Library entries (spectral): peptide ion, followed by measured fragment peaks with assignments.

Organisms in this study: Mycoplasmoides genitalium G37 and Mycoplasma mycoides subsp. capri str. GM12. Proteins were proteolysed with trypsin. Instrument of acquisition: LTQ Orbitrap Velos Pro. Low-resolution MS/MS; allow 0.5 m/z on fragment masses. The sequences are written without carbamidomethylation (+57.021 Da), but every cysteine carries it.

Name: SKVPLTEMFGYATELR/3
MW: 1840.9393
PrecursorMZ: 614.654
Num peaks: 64
417.26 32 y3
417.34 25
518.26 63
518.34 93 y4
518.43 56
571.34 18
571.43 19 y5-H2O
589.26 40
589.34 87 y5
589.43 74
589.51 32
597.34 27
627.43 18 b11^2
752.43 25
752.51 37 y6
752.60 26
755.51 32 b7
777.01 47
809.35 43
809.43 84
809.52 87 y7
809.60 42
886.52 40 b8
886.60 21
934.52 21
956.52 39 y8
956.60 26
956.69 20
1005.51 26
1005.68 21
1015.51 18
1015.68 24 b9-H2O
1033.52 61
1033.60 18
1033.69 100 b9
1033.84 36
1072.68 24 b10-H2O
1090.69 61 b10
1090.84 32
1193.85 22
1253.51 20
1253.69 42 b11
1306.68 24 b12-H2O
1324.68 62 b12
1324.85 60
1326.01 22
1425.69 45
1425.85 62 b13
1426.02 20
1509.69 25
1509.85 61
1527.69 39
1527.85 78 y13
1528.02 57
1552.51 26
1552.86 44
1617.52 24
1626.86 47 y14
1667.86 27 b15
1668.02 22
1736.01 32
1959.77 21
2264.03 28
2440.03 34
Certainty: firm

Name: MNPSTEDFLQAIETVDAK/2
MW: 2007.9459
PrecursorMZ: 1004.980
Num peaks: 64
533.34 4 y5
662.43 5
662.51 6 y6
662.59 4
775.51 5
775.60 5
846.43 3
846.51 8
846.60 10 y8
846.68 6
974.52 5
974.60 9
974.68 10 y9
974.76 3
978.35 5
987.52 3
1035.60 3 b9
1087.69 9 y10
1087.77 8
1087.85 4
1087.94 3
1163.69 3 b10
1234.69 5
1234.77 7
1234.86 8 y11
1234.94 6
1347.69 5 b12
1347.86 4
1347.94 4
1348.77 7
1349.78 3
1349.86 8 y12
1349.94 8
1350.03 5
1354.86 3
1354.94 3
1477.86 3
1564.85 4
1564.94 5
1565.03 13
1565.18 6
1565.68 5
1565.86 8
1565.95 4
1566.03 4
1579.95 3 y14
1636.02 5
1636.19 5
1659.03 3 b15-H2O
1746.02 6
1746.18 7 y16-H2O
1763.69 12
1763.85 61
1764.04 100 y16
1764.20 67
1764.35 20
1764.52 4
1954.86 11
1955.02 4
1955.19 8
1955.36 11
1973.19 8
2325.03 3
3128.38 3
Certainty: firm

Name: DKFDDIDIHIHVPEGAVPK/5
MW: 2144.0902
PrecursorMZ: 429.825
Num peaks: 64
226.00 4
226.09 5
244.00 12 y2 or b2
244.09 14
244.17 7
341.01 5
343.17 3 y3
349.51 3
416.09 3
419.67 3
471.09 7 y5
476.43 3
506.00 4
506.17 5 b4
596.01 4
621.00 7
621.18 11 b5
621.26 8
621.35 6
697.17 12
697.35 17 y7
706.34 4
716.17 3
729.74 6
762.67 3
838.51 3
941.34 31
941.68 13
942.01 6
1045.75 8
1058.75 3
1074.00 3
1093.35 10
1097.33 3
1225.68 6
1225.85 6
1240.66 5
1349.52 5 b11
1349.69 5
1360.33 4
1360.67 6
1411.76 49 y13
1426.51 9
1426.76 9
1524.51 22
1524.67 5
1524.76 31 y14
1525.01 11
1639.77 28 y15
1640.01 17
1640.34 4
1649.01 4
1674.34 3
1731.77 18 b15
1732.02 11
1784.52 15
1784.77 30 b16-H2O
1785.02 16
1802.27 6
1802.52 52
1802.77 100 b16
1803.02 56
1803.52 7
1883.01 9
Certainty: firm